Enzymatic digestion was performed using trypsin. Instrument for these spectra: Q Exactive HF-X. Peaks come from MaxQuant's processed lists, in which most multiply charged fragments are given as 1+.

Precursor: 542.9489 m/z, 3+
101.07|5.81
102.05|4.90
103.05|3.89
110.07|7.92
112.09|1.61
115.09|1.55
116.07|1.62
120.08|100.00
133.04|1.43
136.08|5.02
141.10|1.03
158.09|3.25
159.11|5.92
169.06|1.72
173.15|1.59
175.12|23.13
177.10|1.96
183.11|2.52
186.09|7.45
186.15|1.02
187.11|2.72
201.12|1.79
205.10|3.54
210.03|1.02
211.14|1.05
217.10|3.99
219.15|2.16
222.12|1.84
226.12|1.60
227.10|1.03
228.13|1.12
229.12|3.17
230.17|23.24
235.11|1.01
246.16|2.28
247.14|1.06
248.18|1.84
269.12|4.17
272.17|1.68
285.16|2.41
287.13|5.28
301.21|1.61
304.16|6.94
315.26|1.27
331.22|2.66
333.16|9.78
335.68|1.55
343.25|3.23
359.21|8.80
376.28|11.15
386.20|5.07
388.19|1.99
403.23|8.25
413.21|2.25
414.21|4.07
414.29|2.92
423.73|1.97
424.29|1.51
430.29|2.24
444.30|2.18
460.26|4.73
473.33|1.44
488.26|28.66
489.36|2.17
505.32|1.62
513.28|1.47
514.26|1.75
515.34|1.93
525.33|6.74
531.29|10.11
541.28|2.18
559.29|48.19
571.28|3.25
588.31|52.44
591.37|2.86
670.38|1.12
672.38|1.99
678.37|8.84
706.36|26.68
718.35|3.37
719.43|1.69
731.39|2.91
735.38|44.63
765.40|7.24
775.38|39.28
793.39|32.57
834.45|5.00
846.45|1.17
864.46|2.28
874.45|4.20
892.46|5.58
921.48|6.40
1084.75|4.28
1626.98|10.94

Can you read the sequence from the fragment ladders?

Taking the precursor at m/z 542.9489 with its charge of 3+, we get a neutral mass of 1625.825 Da.

y ladder from the C-terminus, baseline water + proton = 19.018:
y1 175.12: +156.10 = R
y2 304.16: +129.04 = E
y3 403.23: +99.07 = V
y4 531.29: +128.06 = Q
y5 588.31: +57.02 = G
y6 735.38: +147.07 = F
y7 834.45: +99.07 = V
y8 921.48: +87.03 = S
MH+ minus the last y ion: 705.35 = a gap (residues unknown)

In the b series, reading runs from the N-terminus and begins at a proton (1.007):
b1 359.21: +358.20 = E with the terminal +229.16
b2 488.26: +129.05 = E
b3 559.29: +71.03 = A
b4 706.36: +147.07 = F
b5 793.39: +87.03 = S
b6 892.46: +99.07 = V

Answer: the peptide is (tmt)-EEAFSVFGQVER, with calculated mass 1625.825 Da.

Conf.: 99%
Peak identities: 101.07 [immonium Q], 102.05 [immonium E], 112.09 [immonium R-17], 120.08 [immonium F], 158.09 [y1-17], 159.11 [internal SV-28], 175.12 [y1], 177.10 [internal FG-28], 186.09 [internal GQ], 187.11 [internal SV], 201.12 [internal VE-28], 205.10 [internal FG], 217.10 [internal FS-18], 219.15 [internal VF-28], 228.13 [internal QV], 229.12 [internal VE], 230.17 [whole tag], 235.11 [internal FS], 247.14 [internal VF], 285.16 [internal GQV], 287.13 [y2-17], 304.16 [y2], 331.22 [a1], 333.16 [internal FGQ], 359.21 [b1], 386.20 [y3-17], 403.23 [y3], 460.26 [a2], 488.26 [b2], 513.28 [y4-18], 514.26 [y4-17], 531.29 [y4], 541.28 [b3-18], 559.29 [b3], 571.28 [y5-17], 588.31 [y5], 678.37 [a4], 706.36 [b4], 718.35 [y6-17], 735.38 [y6], 765.40 [a5], 775.38 [b5-18], 793.39 [b5], 834.45 [y7], 864.46 [a6], 874.45 [b6-18], 892.46 [b6], 921.48 [y8]